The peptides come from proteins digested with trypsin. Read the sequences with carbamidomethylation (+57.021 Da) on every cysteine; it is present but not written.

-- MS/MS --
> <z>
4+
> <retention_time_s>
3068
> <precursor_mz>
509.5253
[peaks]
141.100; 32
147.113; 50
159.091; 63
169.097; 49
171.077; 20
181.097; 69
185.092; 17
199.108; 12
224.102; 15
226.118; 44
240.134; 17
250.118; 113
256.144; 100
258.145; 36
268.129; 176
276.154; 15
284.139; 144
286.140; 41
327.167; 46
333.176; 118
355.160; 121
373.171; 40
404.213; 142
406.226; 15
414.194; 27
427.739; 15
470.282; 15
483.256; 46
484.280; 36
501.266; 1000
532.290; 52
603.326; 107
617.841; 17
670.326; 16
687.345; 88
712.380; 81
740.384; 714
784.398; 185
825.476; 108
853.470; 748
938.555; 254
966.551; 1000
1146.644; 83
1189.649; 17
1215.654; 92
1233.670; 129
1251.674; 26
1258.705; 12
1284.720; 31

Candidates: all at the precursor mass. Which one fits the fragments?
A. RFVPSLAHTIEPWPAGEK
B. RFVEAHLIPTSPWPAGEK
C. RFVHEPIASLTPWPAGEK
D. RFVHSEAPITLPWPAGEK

Option B.

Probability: 0.99
Interpreted peaks: 147.113 -> y1, 159.091 -> imm W, 169.097 -> internal PA, 181.097 -> internal PT-H2O, 185.092 -> internal SP, 199.108 -> internal PT, 226.118 -> internal PAG, 256.144 -> internal PW-CO, 258.145 -> y2-H2O, 268.129 -> internal PTS-H2O, 276.154 -> y2, 284.139 -> internal PW, 286.140 -> internal PTS, 333.176 -> y3, 355.160 -> internal PAGE, 404.213 -> y4, 483.256 -> y5-H2O, 501.266 -> y5, 532.290 -> b4, 603.326 -> b5, 687.345 -> y6, 740.384 -> b6, 784.398 -> y7, 825.476 -> a7, 853.470 -> b7, 938.555 -> a8, 966.551 -> b8, 1146.644 -> b10-H2O, 1233.670 -> b11-H2O, 1251.674 -> b11